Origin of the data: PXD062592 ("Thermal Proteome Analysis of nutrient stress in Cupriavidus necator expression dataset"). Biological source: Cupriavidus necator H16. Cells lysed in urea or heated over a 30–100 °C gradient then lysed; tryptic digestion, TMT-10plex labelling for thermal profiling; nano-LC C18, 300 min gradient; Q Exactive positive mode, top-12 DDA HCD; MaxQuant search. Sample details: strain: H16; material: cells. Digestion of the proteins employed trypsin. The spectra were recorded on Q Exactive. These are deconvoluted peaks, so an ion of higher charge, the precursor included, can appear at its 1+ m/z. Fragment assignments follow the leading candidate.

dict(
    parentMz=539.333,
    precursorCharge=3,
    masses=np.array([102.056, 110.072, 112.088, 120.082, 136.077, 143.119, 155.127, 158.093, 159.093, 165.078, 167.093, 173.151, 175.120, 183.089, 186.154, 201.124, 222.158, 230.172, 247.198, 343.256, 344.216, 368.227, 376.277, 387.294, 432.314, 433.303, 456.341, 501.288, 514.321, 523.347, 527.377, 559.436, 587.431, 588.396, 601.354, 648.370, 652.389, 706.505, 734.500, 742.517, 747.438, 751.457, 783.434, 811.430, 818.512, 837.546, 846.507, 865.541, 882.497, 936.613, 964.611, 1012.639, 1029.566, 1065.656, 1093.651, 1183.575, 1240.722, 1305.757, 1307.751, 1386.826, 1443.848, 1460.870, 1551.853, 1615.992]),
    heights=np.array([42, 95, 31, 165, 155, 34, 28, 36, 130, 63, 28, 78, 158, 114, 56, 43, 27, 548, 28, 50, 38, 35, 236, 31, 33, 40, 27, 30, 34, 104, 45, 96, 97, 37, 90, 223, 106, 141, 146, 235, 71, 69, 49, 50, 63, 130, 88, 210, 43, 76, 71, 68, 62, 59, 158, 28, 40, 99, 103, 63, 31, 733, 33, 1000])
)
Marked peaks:
ion	m/z
y1 +K[TMT6plex]	376.277
y2 +F	523.347
y3 +E	652.389
y4 +V	751.457
y5 +M	882.497
y6 +F	1029.566
b1 +[TMT6plex]-K[TMT6plex]	587.431
b2 +F	734.500
b3 +M	865.541
b4 +V	964.611
b5 +E	1093.651
b6 +F	1240.722
a1	559.436
a2	706.505
a3	837.546
a4	936.613
a5	1065.656
precursor	1615.992
imm(E)	102.056
imm(F)	120.082
tag ion	230.172
Best candidate: [TMT6plex]-K[TMT6plex]FMVEFK[TMT6plex] (firm)
Chemical formula: C69[13C]12H129N12[15N]3O16S | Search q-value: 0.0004 | Source protein: Glucan biosynthesis protein D (H16_B1721, Q0K0G8) | Protein positions: 448-454 | Taxon: Cupriavidus necator | Order taken from the database: none